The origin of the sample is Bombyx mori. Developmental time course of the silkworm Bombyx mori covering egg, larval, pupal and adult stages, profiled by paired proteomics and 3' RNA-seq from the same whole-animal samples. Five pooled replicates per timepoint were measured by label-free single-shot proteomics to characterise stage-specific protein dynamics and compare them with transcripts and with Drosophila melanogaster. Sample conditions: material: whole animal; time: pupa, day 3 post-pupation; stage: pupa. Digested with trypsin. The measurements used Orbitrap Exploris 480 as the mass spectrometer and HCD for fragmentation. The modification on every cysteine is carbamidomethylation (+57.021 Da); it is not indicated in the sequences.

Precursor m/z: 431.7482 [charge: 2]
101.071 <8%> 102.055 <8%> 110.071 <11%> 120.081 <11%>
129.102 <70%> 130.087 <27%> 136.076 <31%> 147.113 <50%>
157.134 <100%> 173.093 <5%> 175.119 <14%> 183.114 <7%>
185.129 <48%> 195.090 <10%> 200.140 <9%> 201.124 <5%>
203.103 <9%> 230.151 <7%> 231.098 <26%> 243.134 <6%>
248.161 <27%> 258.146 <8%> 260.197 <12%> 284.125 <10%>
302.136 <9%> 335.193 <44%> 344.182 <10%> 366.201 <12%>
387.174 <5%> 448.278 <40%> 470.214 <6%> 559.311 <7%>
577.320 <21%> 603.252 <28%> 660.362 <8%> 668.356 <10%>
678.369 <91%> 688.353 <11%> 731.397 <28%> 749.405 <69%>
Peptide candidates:
* LATELSTK 99%
Mods: none
Calculated monoisotopic mass: 861.4807 Da
Cleavages seen: 7 of 7
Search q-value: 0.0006
Protein match: Uncharacterized protein (A0A8R2GBH3)
Protein's organism: Bombyx mori
Explained peaks: y1 at 147.113, y2 at 248.161, y3 at 335.193, y4 at 448.278, y5 at 577.320, y6 at 678.369, y7 at 749.405, b2 at 185.129, y1-18 at 129.102, y1-17 at 130.087, y2-18 at 230.151, y5-18 at 559.311, y6-18 at 660.362, y7-18 at 731.397, y7-18^2+ at 366.201, a2 at 157.134, internal AT at 173.093, internal LS-18 at 183.114, internal LS at 201.124, internal TE-28 at 203.103, internal TE at 231.098, internal EL at 243.134, internal ATE-18 at 284.125, internal ATE at 302.136, internal TEL at 344.182, imm. E at 102.055